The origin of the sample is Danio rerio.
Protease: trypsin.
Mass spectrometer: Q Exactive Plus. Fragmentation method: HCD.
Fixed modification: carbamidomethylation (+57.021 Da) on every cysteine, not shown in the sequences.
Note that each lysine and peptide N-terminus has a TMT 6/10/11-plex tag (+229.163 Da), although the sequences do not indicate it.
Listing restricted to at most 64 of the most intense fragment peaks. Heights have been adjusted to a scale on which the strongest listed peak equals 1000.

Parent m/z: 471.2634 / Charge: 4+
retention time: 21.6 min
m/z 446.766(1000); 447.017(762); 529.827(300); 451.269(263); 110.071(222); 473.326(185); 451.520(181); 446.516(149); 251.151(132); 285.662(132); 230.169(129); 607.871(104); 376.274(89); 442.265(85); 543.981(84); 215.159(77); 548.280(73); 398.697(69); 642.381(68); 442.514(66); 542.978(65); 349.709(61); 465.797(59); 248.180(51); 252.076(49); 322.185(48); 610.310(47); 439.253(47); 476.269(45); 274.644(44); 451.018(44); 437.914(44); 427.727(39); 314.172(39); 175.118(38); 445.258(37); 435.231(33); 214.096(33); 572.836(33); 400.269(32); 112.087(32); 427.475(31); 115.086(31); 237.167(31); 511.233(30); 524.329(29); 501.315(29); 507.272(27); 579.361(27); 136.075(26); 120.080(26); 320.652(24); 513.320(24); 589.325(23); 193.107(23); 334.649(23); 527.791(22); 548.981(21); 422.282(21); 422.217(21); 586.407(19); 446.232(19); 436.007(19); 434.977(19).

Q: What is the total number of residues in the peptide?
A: 13 residues long.

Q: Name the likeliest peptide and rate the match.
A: RDS(ph)GVGASLTRPK [0.99]

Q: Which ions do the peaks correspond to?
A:
112.087: immonium R-NH3
230.169: cleaved tag
237.167: y2++
251.151: b2++
285.662: b3-H3PO4++
314.172: b4-H3PO4++
334.649: b3++
376.274: y1+
422.282: y5++
446.766: precursor-H3PO4++++
447.017: precursor-H3PO4++++ iso1
465.797: y6++
473.326: y2+
501.315: y7++
511.233: b8-H2O++
527.791: b9-H3PO4++
529.827: y8++
579.361: y9++
607.871: y10++
642.381: y11-H3PO4++

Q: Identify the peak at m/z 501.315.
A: mz=501.315; ion=y7++; description=the last 7 residues (ASLTRPK), charge 2+

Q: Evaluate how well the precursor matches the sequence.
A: From the calculated m/z, 471.2633, an error of +0.3 ppm follows.

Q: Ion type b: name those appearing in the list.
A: b2 and b3.